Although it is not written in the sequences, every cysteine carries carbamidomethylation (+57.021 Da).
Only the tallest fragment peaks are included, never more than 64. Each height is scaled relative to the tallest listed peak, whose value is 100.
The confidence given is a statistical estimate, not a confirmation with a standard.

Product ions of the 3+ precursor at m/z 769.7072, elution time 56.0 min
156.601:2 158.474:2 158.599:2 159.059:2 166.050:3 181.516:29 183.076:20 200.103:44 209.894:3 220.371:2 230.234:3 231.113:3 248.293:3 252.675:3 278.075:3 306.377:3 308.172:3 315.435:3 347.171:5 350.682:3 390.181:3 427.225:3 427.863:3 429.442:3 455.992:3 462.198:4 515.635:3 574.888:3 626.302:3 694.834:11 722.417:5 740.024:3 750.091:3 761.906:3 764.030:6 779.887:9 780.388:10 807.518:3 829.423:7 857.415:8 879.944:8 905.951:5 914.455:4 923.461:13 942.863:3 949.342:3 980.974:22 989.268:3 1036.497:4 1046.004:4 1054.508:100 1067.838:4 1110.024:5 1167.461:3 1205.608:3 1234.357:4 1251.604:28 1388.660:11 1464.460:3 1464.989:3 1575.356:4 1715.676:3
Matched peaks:
1251.604	y11
626.302	y11++
1388.660	y12
694.834	y12++
779.887	y14++
829.423	y15++
879.944	y16++
923.461	y17++
980.974	y18++
1054.508	y19++
200.103	b2
347.171	b3
462.198	b4
390.181	y3-NH3
914.455	y17-H2O++
1046.004	y19-NH3++
1110.024	y20-NH3++
183.076	b2-NH3
764.030	p-NH3+++
308.172	internal GIH
780.388	y14++ 13C
Best hit: AQFDSTVGIHPTAAEEFVTMR
Confidence: 90%
Not ruled out: nothing close
Modified residues: none; Molecular formula: C101H155N27O33S; Theoretical neutral mass: 2306.1001 Da; Matched intensity: 67%; Backbone bonds with an ion: 8 of 20; Precursor neutral mass: 2306.100 Da

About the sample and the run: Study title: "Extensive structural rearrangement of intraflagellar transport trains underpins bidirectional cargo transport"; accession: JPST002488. Sample species: Chlamydomonas reinhardtii. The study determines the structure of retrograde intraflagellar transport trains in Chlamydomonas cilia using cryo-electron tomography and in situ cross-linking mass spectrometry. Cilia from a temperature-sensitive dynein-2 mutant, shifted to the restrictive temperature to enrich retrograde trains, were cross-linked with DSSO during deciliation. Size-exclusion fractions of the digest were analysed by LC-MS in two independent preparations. Experimental condition: strain: CC-4422 (dhc1b-3, mt+); genotype: dhc1b-3 temperature-sensitive dynein-2 heavy chain mutant; material: cilia; treatment: 34 °C for 10 hours, in situ DSSO cross-linking; medium: Tris-acetate-phosphate (TAP); extract: DSSO cross-linked peptides, size exclusion chromatography fraction; fraction: SEC C4. Proteins were subjected to digestion with trypsin. For these measurements the instrument was Orbitrap Eclipse.